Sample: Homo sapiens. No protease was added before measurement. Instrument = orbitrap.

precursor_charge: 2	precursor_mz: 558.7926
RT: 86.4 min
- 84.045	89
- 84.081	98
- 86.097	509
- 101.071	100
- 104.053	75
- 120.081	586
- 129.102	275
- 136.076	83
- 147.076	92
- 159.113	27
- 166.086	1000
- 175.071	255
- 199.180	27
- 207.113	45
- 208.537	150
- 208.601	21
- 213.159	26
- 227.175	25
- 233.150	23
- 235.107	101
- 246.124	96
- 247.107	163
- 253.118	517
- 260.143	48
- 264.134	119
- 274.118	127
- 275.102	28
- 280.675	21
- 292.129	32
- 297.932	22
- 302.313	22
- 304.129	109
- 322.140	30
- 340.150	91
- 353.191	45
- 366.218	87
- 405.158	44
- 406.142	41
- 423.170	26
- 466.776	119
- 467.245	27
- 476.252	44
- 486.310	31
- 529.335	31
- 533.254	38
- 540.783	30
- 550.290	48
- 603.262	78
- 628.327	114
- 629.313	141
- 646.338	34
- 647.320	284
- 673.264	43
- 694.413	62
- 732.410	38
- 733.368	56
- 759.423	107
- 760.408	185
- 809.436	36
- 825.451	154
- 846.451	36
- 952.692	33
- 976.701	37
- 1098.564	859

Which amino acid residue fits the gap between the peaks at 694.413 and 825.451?
The distance between the peaks is 131.038, which fits the residue mass of methionine (M), 131.040.

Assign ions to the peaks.
166.086 = y1, 253.118 = y2, 340.150 = y3, 694.413 = y6, 825.451 = y7, 292.129 = b2, 423.170 = b3, 476.252 = b8++, 235.107 = y2-H2O, 322.140 = y3-H2O, 274.118 = b2-H2O, 275.102 = b2-NH3, 405.158 = b3-H2O, 406.142 = b3-NH3, 533.254 = b4-H2O, 646.338 = b5-H2O, 647.320 = b5-NH3, 759.423 = b6-H2O, 760.408 = b6-NH3, 846.451 = b7-H2O, 467.245 = b8-H2O++, 101.071 = a1, 264.134 = a2, 147.076 = int. SS-CO, 175.071 = int. SS, 199.180 = int. II-CO, 227.175 = int. II, 260.143 = int. MK, 486.310 = int. MKII, 84.045 = immonium Q-NH3, 84.081 = immonium K-NH3, 86.097 = immonium L/I, 104.053 = immonium M, 120.081 = immonium F, 136.076 = immonium Y

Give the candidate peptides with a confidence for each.
QYMKIISSF
Reliability: near certain
Could also be: n/a

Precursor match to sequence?
With a calculated m/z of 558.7915, the error comes to +1.9 ppm.

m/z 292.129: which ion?
The ion at m/z 292.129 is b2, corresponding to the first 2 residues (QY), charge 1+.

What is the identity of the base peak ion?
The m/z 166.086 peak is y1, meaning the last residue (F), charge 1+.

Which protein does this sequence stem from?
Heat shock 70 kDa protein 4 (HSPA4, P34932), residues 708 to 716.